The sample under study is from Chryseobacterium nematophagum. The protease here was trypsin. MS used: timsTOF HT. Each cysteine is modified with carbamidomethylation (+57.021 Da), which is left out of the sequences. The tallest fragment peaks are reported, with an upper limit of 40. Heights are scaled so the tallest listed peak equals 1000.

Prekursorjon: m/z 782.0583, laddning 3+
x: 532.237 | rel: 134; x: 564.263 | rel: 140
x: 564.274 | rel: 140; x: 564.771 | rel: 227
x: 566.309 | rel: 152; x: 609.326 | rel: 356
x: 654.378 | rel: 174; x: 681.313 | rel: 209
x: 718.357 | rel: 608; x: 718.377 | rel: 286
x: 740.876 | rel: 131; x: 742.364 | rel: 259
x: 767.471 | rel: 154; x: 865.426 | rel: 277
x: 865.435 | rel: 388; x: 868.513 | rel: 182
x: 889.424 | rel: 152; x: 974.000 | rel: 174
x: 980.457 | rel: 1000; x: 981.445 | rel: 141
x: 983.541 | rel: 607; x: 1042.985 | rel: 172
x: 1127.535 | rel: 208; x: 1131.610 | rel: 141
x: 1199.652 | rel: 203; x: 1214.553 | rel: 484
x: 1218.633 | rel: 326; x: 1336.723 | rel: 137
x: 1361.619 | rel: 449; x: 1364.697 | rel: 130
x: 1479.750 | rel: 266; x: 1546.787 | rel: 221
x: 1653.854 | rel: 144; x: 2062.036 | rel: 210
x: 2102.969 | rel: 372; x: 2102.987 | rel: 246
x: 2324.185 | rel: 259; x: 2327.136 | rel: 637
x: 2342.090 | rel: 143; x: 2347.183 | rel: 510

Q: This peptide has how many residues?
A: The peptide is 20 residues long.

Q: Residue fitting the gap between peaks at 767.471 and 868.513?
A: They sit 101.042 apart, and that matches threonine (T) (residue mass 101.048).

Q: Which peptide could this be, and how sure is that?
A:
#1 LKPISDITDFSFDFDDLDLK - 99%

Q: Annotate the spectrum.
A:
564.263,y9^2+
609.326,b11^2+
654.378,b6
681.313,y11^2+
718.357,y6
767.471,b7
865.426,y7
868.513,b8
980.457,y8
983.541,b9
1042.985,b18^2+
1127.535,y9
1214.553,y10
1361.619,y11
1364.697,b12
1479.750,b13
2102.987,y18

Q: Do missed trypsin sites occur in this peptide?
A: No, none.

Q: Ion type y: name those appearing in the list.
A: y6, y7, y8, y9, y10, y11 and y18.